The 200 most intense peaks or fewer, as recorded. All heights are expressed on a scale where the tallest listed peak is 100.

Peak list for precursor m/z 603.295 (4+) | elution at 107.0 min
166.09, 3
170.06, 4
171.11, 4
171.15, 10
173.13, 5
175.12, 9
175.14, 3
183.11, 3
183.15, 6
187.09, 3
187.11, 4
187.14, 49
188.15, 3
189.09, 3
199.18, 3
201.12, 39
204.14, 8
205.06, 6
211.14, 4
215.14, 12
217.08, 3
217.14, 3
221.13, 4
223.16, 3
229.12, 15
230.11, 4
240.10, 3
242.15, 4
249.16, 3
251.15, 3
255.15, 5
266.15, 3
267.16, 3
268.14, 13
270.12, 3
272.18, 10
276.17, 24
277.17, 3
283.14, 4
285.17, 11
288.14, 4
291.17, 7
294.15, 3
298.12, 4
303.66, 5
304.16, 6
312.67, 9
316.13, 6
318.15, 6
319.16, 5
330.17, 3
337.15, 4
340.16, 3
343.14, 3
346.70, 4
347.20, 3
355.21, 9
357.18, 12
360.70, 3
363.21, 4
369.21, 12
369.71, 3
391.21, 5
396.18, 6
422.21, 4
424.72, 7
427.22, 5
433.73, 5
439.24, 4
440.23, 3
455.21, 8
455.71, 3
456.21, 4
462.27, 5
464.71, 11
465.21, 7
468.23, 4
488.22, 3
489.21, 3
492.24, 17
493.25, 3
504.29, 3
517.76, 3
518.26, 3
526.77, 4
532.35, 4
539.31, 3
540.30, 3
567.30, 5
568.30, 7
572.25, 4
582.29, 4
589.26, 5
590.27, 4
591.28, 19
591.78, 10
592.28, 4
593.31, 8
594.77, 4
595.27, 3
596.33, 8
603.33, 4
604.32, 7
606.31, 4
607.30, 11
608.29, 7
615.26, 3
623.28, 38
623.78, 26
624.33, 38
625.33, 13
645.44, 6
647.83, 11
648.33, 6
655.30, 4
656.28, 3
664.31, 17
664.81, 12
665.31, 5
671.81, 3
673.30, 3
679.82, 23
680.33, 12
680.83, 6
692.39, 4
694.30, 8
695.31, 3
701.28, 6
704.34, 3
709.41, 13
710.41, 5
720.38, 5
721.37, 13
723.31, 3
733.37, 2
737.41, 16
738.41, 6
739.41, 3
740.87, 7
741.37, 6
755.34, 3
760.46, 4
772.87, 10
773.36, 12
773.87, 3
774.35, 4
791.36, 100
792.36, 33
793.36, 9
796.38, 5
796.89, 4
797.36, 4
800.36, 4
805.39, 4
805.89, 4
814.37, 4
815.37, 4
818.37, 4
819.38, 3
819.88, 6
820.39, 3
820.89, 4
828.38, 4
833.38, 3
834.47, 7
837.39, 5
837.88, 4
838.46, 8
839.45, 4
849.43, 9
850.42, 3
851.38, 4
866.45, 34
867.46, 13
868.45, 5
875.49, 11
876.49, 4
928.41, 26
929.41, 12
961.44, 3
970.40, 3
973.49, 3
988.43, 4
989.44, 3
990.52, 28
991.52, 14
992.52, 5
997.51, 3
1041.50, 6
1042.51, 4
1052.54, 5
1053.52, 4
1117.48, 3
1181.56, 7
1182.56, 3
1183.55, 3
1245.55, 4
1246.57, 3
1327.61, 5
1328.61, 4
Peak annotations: y_1 = 175.12, y_2 = 276.17, y_4 = 492.24, y_6 = 694.30, y_7 = 791.36, y_7 2+ = 396.18, y_8 = 928.41, y_8 2+ = 464.71, y_9 = 1041.50, y_10 2+ = 594.77, y_11 = 1245.55, y_11 2+ = 623.28, y_12 2+ = 679.82, y_13 2+ = 772.87, y_14 2+ = 837.39, b_2 = 285.17, b_4 = 439.24, b_5 = 567.30, b_6 = 624.33, b_6 2+ = 312.67, b_7 = 737.41, b_7 2+ = 369.21, b_8 = 866.45, b_8 2+ = 433.73, b_9 = 1052.54, b_9 2+ = 526.77, y_5-H2O = 589.26, y_8-H2O 2+ = 455.71, y_11-CH4SO = 1181.56, y_11-CH4SO 2+ = 591.28, y_12-CH4SO 2+ = 647.83, y_13-CH4SO 2+ = 740.87, y_14-CH4SO 2+ = 805.39, y_14-H2O 2+ = 828.38, b_2-H2O = 267.16, b_2-NH3 = 268.14, b_6-H2O = 606.31, b_6-NH3 = 607.30, b_6-H2O 2+ = 303.66, b_6-NH3 2+ = 304.16, b_7-NH3 = 720.38, b_7-NH3 2+ = 360.70, b_8-NH3 = 849.43, b_8-H2O 2+ = 424.72, b_9-H2O 2+ = 517.76, b_9-NH3 2+ = 518.26, b_13-NH3 2+ = 733.37, a_5 = 539.31, a_6 = 596.33, a_7 = 709.41, a_8 = 838.46, int(GL) = 171.11, int(SE-CO) = 189.09, int(GM[Oxidation]) = 205.06, int(SE) = 217.08, int(IH-CO) = 223.16, int(IH) = 251.15, int(PGQ) = 283.14, int(EW-CO) = 288.14, int(EW-H2O) = 298.12, int(EW) = 316.13, int(IGM[Oxidation]) = 318.15, int(GM[Oxidation]IH) = 455.21, int(PGQGLE) = 582.29, y_2 isotope = 277.17, b_7 2+ isotope = 369.71, int(GM[Oxidation]IH) isotope = 456.21, y_8 2+ isotope = 465.21, y_4 isotope = 493.25, y_5-H2O isotope = 590.27, y_11-CH4SO 2+ isotope = 591.78, y_11-CH4SO 2+ 2nd isotope = 592.28, y_11 2+ isotope = 623.78, b_6 isotope = 625.33, y_12-CH4SO 2+ isotope = 648.33, y_12 2+ isotope = 680.33, y_12 2+ 2nd isotope = 680.83, y_6 isotope = 695.31, b_7 isotope = 738.41, y_13-CH4SO 2+ isotope = 741.37, y_7 isotope = 792.36, y_7 2nd isotope = 793.36, y_14-CH4SO 2+ isotope = 805.89, b_8 isotope = 867.46, y_8 isotope = 929.41, y_9 isotope = 1042.51, y_11-CH4SO isotope = 1182.56
Best match: QRPGQGLEWIGM[Oxidation]IHPSDSETR
Estimated probability: 99%
PTMs: oxidation on M12
Share of listed intensity explained: 57%
Bond coverage: 16 of 20
Neutral mass: 2409.151 Da
Order not fixed by the main ion series: Q1-R2, P3-G4, S16-D17, S18-E19

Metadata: Enzyme: trypsin. Recorded with HCD fragmentation (instrument: Q Exactive HF).